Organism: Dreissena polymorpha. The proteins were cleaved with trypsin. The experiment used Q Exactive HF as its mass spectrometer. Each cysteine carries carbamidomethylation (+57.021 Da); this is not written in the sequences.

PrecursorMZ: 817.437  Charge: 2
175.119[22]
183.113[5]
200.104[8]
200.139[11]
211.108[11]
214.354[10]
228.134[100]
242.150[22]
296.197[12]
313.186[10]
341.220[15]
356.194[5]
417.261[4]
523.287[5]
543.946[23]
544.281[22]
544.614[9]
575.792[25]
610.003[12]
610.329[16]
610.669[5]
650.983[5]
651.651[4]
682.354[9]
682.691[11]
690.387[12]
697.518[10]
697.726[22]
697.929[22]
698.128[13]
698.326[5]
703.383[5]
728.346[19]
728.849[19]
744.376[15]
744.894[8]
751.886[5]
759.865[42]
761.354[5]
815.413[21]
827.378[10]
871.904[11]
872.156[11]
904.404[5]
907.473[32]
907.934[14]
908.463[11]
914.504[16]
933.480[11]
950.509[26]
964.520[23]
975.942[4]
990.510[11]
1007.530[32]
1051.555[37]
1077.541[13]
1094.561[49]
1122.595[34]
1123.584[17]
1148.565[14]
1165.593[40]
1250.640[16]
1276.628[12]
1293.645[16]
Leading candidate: LNIQASGPYSSVAK[+43.0058]R, 90%
Chemical formula: C70H116N22O23
Calculated monoisotopic mass: 1632.8584 Da
Intensity explained: 41%
Cleavages seen: 9 of 14
Stretches of unproven order: L1-N2, P8-Y9, S10-V12, A13-K14
Peak assignments:
175.119[22] y_1+
183.113[5] ?
200.104[8] ?
200.139[11] a_2+
211.108[11] b_2-NH3+
214.354[10] ?
228.134[100] b_2+
242.150[22] ?
296.197[12] ?
313.186[10] int(IQA)
341.220[15] b_3+
356.194[5] int(NIQ)
417.261[4] y_3+
523.287[5] b_5-NH3+
543.946[23] ?
544.281[22] ?
544.614[9] ?
575.792[25] ?
610.003[12] ?
610.329[16] b_6-NH3+
610.669[5] ?
650.983[5] ?
651.651[4] ?
682.354[9] ?
682.691[11] ?
690.387[12] y_6+
697.518[10] ?
697.726[22] ?
697.929[22] ?
698.128[13] ?
698.326[5] ?
703.383[5] ?
728.346[19] ?
728.849[19] ?
744.376[15] ?
744.894[8] ?
751.886[5] y_14-H2O++
759.865[42] ?
761.354[5] ?
815.413[21] ?
827.378[10] ?
871.904[11] ?
872.156[11] ?
904.404[5] ?
907.473[32] ?
907.934[14] ?
908.463[11] ?
914.504[16] ?
933.480[11] y_8-NH3+
950.509[26] y_8+
964.520[23] ?
975.942[4] ?
990.510[11] y_9-NH3+
1007.530[32] y_9+
1051.555[37] ?
1077.541[13] y_10-NH3+
1094.561[49] y_10+
1122.595[34] ?
1123.584[17] ?
1148.565[14] y_11-NH3+
1165.593[40] y_11+
1250.640[16] ?
1276.628[12] y_12-NH3+
1293.645[16] y_12+